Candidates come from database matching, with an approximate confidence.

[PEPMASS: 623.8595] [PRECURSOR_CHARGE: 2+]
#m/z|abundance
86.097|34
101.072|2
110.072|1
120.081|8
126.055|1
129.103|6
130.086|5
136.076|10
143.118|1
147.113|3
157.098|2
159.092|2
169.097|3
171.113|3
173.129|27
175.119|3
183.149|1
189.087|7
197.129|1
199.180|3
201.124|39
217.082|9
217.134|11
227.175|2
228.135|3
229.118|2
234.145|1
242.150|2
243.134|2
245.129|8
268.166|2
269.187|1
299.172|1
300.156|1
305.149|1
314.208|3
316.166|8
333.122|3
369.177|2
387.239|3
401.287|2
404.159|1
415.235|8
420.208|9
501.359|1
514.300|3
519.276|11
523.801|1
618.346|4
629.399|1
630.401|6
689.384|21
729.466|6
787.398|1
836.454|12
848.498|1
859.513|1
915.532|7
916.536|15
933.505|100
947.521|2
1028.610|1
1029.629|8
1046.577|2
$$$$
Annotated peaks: [(147.113, "y1"), (420.208, "y4"), (519.276, "y5"), (618.346, "y6"), (689.384, "y7"), (836.454, "y8"), (933.505, "y9"), (523.801, "y10(2+)"), (201.124, "b2"), (314.208, "b3"), (129.103, "y1-H2O"), (130.086, "y1-NH3"), (173.129, "a2"), (143.118, "int. AV-CO"), (157.098, "int. VG"), (171.113, "int. AV"), (189.087, "int. SE-CO"), (199.180, "int. LI-CO"), (217.082, "int. SE"), (217.134, "int. PF-CO"), (227.175, "int. LI"), (245.129, "int. PF"), (316.166, "int. PFA"), (415.235, "int. PFAV"), (514.300, "int. PFAVV"), (86.097, "imm(L/I)"), (120.081, "imm(F)")]
Peptide call: SLIPFAVVGSEK
Chance of being right: 90%
Other candidates: none close
Modifications: none
Molecular formula: C58H95N13O17
Calculated mass: 1245.6969 Da
Backbone bonds with an ion: 8 of 11
From protein: Septin-type G domain-containing protein (SMACR_07250, A0A8S8ZL70)
Residues: 229-240
Species: Sordaria macrospora
Precursor neutral mass: 1245.704 Da

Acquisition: Sample source (organism): Sordaria macrospora. The sample: material: mycelium; medium: biomalt maize medium (BMM), liquid; time: 3 days growth; extract: anti-TagRFP-T pulldown, in-gel tryptic digest. Cleavage enzyme: trypsin. The instrument used was Q Exactive HF. Fragment m/z values are singly charged equivalents where a charge could be assigned, and as recorded otherwise.